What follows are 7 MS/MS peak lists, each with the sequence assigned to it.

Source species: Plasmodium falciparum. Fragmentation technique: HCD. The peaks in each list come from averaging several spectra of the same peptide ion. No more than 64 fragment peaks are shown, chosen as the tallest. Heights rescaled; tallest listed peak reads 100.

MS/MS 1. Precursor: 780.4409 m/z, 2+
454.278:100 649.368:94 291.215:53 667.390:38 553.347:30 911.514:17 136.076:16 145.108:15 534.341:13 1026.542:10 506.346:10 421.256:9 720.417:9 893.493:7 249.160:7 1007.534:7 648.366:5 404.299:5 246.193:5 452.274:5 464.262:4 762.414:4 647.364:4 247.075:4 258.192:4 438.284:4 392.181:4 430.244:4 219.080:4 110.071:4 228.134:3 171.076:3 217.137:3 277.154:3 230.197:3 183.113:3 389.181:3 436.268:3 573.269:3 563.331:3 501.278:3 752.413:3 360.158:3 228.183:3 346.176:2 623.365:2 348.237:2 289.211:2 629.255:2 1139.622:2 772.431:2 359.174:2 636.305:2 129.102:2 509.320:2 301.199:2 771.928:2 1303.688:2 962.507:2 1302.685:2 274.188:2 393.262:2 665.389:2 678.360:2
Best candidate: [iTRAQ4plex]-IYLDMLNVYK[iTRAQ4plex]
Match probability: 0.99
Bond coverage: 8 of 9
Ions assigned: y2 454.278, b4 649.368, y1 291.215, y4 667.390, y3 553.347, y6 911.514, imm. Y 136.076, intact tag 145.108, b3 534.341, y7 1026.542, a3 506.346, b2 421.256, b6 893.493, internal-YL-28 249.160, b7 1007.534, internal-DM 247.075, b1 258.192, internal-YLD 392.181, internal-DM-28 219.080, internal-LN 228.134, internal-YL 277.154, a1 230.197, y2-18 436.268, internal-LDM 360.158, y8 1139.622, parent-17^2+i 772.431, internal-MLN 359.174, parent-17^2 771.928, y9+i 1303.688, y9 1302.685, y1-17 274.188, a2 393.262

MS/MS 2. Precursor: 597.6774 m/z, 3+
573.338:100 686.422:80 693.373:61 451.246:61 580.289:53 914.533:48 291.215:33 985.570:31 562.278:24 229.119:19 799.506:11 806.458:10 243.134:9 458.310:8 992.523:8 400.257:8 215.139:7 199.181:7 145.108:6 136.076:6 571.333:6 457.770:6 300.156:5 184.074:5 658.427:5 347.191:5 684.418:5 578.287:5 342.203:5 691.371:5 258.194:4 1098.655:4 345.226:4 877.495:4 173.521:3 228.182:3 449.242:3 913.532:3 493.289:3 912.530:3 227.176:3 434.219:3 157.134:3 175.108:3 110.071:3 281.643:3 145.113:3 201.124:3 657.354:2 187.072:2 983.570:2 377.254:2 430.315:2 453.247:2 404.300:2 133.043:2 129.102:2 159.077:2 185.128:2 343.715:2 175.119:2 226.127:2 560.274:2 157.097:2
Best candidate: [iTRAQ4plex]-LSLDIIDAIIEC[Carbamidomethyl]K[iTRAQ4plex]
Match probability: 0.99
Bond coverage: 12 of 12
Ions assigned: b4 573.338, b5 686.422, y4 693.373, y2 451.246, y3 580.289, b7 914.533, y1 291.215, b8 985.570, y3-18 562.278, internal-LD 229.119, b6 799.506, y5 806.458, internal-IE 243.134, b3 458.310, y7 992.523, internal-IE-28 215.139, internal-II-28 199.181, intact tag 145.108, internal-IDA 300.156, a5 658.427, y4^2 347.191, internal-LDI 342.203, b1 258.194, b9 1098.655, b2 345.226, y6 877.495, internal-II 227.176, y2-17 434.219, internal-AI-28 157.134, y3-18^2 281.643, internal-SL 201.124, internal-DA 187.072, a3 430.315, imm. C(cam) 133.043, internal-DA-28 159.077, internal-AI 185.128, y2^2 226.127

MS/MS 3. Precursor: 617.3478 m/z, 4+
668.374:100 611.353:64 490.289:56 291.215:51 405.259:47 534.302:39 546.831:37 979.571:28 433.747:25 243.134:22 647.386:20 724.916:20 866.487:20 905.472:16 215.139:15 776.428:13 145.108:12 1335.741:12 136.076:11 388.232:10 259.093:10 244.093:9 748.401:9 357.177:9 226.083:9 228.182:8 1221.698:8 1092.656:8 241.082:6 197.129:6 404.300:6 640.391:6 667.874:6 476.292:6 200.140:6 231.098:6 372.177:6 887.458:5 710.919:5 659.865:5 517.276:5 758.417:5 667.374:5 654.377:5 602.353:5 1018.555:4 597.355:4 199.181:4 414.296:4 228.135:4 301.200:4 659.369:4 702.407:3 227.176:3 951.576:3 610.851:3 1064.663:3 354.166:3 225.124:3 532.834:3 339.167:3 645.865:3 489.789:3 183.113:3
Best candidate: [iTRAQ4plex]-LRPEPEIIENILEELENK[iTRAQ4plex]
Match probability: 0.99
Bond coverage: 14 of 17
Ions assigned: b10^2 668.374, b9^2 611.353, b7^2 490.289, y1 291.215, y2 405.259, y3 534.302, b8^2 546.831, b7 979.571, b6^2 433.747, internal-EI 243.134, y4 647.386, b11^2 724.916, b6 866.487, y6 905.472, internal-EI-28 215.139, y5 776.428, intact tag 145.108, b10 1335.741, y2-17 388.232, internal-EE 259.093, internal-EN 244.093, internal-IEN 357.177, internal-EN-18 226.083, b9 1221.698, b8 1092.656, internal-EE-18 241.082, b4 640.391, internal-NI-28 200.140, internal-EE-28 231.098, internal-LEE 372.177, y6-18 887.458, b10-17^2 659.865, y3-17 517.276, y5-18 758.417, b9-18^2 602.353, y7 1018.555, internal-II-28 199.181, b2 414.296, internal-NI 228.135, b10-18^2 659.369, internal-II 227.176, a7 951.576, a8 1064.663, internal-LEE-18 354.166, internal-EI-18 225.124, internal-IEN-18 339.167

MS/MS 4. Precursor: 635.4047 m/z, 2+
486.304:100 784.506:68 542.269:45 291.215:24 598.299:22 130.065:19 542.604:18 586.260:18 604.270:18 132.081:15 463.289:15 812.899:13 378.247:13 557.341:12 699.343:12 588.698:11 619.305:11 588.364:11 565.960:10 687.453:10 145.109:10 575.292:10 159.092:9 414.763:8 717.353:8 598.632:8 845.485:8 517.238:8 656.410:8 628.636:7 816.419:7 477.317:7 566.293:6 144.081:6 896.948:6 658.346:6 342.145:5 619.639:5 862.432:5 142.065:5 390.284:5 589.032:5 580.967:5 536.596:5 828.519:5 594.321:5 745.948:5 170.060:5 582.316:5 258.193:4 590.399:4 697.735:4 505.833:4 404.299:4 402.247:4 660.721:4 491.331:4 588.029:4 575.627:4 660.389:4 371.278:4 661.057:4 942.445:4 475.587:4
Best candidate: [iTRAQ4plex]-LLDPPLVSK[iTRAQ4plex]
Match probability: 0.99
Bond coverage: 8 of 8
Ions assigned: b3 486.304, y6 784.506, y1 291.215, y2 378.247, y5 687.453, intact tag 145.109, y3 477.317, b1 258.193, y4 590.399, b2 371.278

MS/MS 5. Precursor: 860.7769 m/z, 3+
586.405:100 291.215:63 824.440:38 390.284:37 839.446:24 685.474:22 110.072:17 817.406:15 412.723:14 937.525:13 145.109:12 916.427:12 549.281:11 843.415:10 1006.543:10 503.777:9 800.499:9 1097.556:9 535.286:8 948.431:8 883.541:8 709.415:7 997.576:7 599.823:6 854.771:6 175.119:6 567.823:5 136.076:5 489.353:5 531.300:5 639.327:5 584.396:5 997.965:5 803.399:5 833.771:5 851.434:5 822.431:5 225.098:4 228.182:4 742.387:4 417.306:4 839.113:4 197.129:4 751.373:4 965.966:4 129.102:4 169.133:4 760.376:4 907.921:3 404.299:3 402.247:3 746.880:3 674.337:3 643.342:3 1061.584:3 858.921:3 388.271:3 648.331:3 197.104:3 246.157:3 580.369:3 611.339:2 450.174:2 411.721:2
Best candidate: [iTRAQ4plex]-K[iTRAQ4plex]YEDIC[Carbamidomethyl]PTSHNM[Oxidation]DVPVVK[iTRAQ4plex]
Match probability: 0.99
Bond coverage: 16 of 17
Ions assigned: y4 586.405, y1 291.215, b4 824.440, y2 390.284, parent-64^3 839.446, y5 685.474, imm. H 110.072, b11^2 817.406, b4^2 412.723, b5 937.525, intact tag 145.109, b6^2 549.281, y6 800.499, b6 1097.556, b13^2 948.431, y7-64 883.541, b3 709.415, y8-64 997.576, y9^2 599.823, parent-18^3 854.771, y9-64^2 567.823, imm. Y 136.076, y3 489.353, b8-18^2 639.327, b14^2 997.965, internal-SH 225.098, y12^2 742.387, b1 417.306, internal-VP 197.129, b10-18^2 751.373, internal-VP-28 169.133, b10^2 760.376, y10^2 643.342, y8 1061.584, b8^2 648.331, internal-SH-28 197.104, b2 580.369, y10-64^2 611.339

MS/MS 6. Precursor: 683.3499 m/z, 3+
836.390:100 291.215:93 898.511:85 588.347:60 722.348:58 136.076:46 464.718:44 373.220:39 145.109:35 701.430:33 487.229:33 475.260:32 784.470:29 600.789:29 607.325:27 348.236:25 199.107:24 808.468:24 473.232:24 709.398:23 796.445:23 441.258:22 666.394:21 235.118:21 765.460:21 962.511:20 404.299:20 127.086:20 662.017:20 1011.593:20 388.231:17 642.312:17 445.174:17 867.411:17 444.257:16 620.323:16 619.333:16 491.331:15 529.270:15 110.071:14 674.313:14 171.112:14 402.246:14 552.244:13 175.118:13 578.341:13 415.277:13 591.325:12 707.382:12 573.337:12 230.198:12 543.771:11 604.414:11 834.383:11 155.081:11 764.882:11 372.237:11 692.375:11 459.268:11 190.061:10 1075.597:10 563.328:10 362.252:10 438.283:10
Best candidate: [iTRAQ4plex]-LDAYDNHLNM[Oxidation]ILSNVR
Match probability: 0.99
Bond coverage: 13 of 15
Ions assigned: b6 836.390, y8-64 898.511, y5 588.347, b5 722.348, imm. Y 136.076, b2 373.220, intact tag 145.109, y6 701.430, b7^2 487.229, y4 475.260, y7-64 784.470, b9^2 600.789, b4 607.325, y8 962.511, parent-64^3 662.017, y9-64 1011.593, y3 388.231, b3 444.257, imm. H 110.071, b10^2 674.313, y1 175.118, a1 230.198, b8^2 543.771, y9 1075.597

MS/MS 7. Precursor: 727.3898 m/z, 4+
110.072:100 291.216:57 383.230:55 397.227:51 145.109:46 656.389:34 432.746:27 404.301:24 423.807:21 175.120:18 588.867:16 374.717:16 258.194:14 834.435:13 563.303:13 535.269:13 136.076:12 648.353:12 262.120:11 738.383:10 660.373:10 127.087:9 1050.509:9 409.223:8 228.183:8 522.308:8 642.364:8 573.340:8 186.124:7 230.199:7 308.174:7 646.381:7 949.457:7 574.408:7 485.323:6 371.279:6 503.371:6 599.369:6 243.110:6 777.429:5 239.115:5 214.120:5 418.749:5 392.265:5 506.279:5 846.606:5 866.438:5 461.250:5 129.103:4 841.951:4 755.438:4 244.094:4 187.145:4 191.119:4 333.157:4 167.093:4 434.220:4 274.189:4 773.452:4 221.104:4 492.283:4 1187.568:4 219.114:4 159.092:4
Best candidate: [iTRAQ4plex]-ILNNGHAFNVEFDDSQDK[iTRAQ4plex]AVLK[iTRAQ4plex]
Match probability: 0.99
Bond coverage: 18 of 21
Ions assigned: imm. H 110.072, y1 291.216, b6^2 397.227, intact tag 145.109, b5 656.389, b7^2 432.746, y2 404.301, y5^2 423.807, y8^2 588.867, b1 258.194, b9^2 563.303, internal-FN 262.120, internal-NV-28 186.124, a1 230.199, y9^2 646.381, y4 574.408, b3 485.323, b2 371.279, y3 503.371, b4 599.369, y11^2 777.429, internal-NV 214.120, b8^2 506.279, y5 846.606, y12^2 841.951, internal-QD 244.094, internal-AF-28 191.119, internal-AFN 333.157, y1-17 274.189, internal-AF 219.114